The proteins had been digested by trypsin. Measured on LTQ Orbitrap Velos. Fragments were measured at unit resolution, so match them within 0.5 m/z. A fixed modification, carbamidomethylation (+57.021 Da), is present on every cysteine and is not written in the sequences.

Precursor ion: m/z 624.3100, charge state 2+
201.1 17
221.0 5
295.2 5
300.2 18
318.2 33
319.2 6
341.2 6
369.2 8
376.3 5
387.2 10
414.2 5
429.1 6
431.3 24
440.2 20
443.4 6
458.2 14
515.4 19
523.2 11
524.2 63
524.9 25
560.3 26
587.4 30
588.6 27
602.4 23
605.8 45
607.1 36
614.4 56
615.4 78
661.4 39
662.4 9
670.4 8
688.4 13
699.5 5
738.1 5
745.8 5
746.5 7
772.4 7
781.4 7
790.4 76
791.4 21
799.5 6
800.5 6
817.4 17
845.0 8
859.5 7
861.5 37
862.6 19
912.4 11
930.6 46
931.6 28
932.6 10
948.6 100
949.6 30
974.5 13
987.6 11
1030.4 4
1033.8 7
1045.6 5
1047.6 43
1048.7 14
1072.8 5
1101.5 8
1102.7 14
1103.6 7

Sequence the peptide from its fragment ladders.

Precursor m/z 624.3100 at 2+ works out to 1246.605 Da neutral mass.

Starting from water plus a proton (19.018), the y series reads from the C-terminus:
y? 318.2: +299.2 = tentatively L/I + W, order unknown
y? 431.3: +113.1 = L/I
y? 560.3: +129.0 = E
y? 661.4: +101.1 = T
y? 790.4: +129.0 = E
y? 861.5: +71.1 = A
y? 948.6: +87.1 = S
y? 1047.6: +99.0 = V
MH+ minus the last y ion: 200.0 = tentatively A + E, or L/I + S, or T + V, order unknown

Here is the b series, read from the N-terminus and starting from a proton (1.007):
b2 201.1: +200.1 = tentatively A + E, or L/I + S, or T + V, order unknown
b3 300.2: +99.1 = V
b4 387.2: +87.0 = S
b5 458.2: +71.0 = A
b6 587.4: +129.2 = E
b7 688.4: +101.0 = T
b8 817.4: +129.0 = E
b9 930.6: +113.2 = L/I
b10 987.6: +57.0 = G
b11 1101.5: +113.9 = N
Going from the last b ion to the whole peptide (MH+ minus water): 128.1 = K/Q

Together the steps give [gap 200.1]VSAETELGN(K/Q), with each open stretch written as its mass. L stands for leucine or isoleucine, which have the same mass.

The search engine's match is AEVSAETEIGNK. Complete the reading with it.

200.1 = AE (calculated 200.080)
Its calculated mass is 1246.604 Da, and the precursor gives 1246.605.

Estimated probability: 99%
Explained peaks:
318.2	y(3)
431.3	y(4)
560.3	y(5)
661.4	y(6)
790.4	y(7)
861.5	y(8)
948.6	y(9)
1047.6	y(10)
524.2	y(10)++
201.1	b(2)
300.2	b(3)
387.2	b(4)
458.2	b(5)
587.4	b(6)
688.4	b(7)
817.4	b(8)
930.6	b(9)
987.6	b(10)
1101.5	b(11)
414.2	y(4)-NH3
772.4	y(7)-H2O
515.4	y(10)-H2O++
369.2	b(4)-H2O
440.2	b(5)-H2O
670.4	b(7)-H2O
799.5	b(8)-H2O
912.4	b(9)-H2O
615.4	precursor-H2O++
662.4	y(6) M+1
791.4	y(7) M+1
862.6	y(8) M+1
931.6	b(9) M+1
949.6	y(9) M+1
1048.7	y(10) M+1